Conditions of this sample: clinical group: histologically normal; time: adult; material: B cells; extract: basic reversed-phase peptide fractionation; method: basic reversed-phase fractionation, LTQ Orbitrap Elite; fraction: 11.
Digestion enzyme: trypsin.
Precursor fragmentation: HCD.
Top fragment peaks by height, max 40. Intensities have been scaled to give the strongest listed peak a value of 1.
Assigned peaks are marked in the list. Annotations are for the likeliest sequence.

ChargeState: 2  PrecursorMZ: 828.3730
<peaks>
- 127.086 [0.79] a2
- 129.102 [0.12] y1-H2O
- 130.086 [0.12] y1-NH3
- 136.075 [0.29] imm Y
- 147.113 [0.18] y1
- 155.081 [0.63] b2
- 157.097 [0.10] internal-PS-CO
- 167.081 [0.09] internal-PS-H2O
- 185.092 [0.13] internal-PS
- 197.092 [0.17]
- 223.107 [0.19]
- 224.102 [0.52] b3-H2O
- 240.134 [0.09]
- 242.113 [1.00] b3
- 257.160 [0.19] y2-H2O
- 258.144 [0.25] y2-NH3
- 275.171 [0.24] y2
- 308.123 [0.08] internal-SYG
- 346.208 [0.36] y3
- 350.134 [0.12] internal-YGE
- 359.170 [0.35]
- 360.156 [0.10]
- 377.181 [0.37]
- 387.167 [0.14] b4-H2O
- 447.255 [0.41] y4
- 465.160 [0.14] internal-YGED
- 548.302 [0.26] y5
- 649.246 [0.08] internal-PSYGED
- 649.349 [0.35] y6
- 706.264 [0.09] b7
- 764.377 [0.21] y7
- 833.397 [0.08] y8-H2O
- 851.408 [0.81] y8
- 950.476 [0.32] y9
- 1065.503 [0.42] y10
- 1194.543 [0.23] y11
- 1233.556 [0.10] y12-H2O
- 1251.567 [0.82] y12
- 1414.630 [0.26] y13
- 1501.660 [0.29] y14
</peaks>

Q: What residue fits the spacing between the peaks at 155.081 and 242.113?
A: The gap comes to 87.032. The residue that fits is serine (S), residue mass 87.032.

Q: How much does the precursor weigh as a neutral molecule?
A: Evaluating 2 × (m/z − 1.00728) gives 1654.731 Da.

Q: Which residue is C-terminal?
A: That is lysine (K).

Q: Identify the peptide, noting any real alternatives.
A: GPSYGEDVSN[Deamidated]TTTAQK [confident]

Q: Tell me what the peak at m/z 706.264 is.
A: m/z 706.264 is labelled b7, which refers to the first 7 residues (GPSYGED), charge 1+.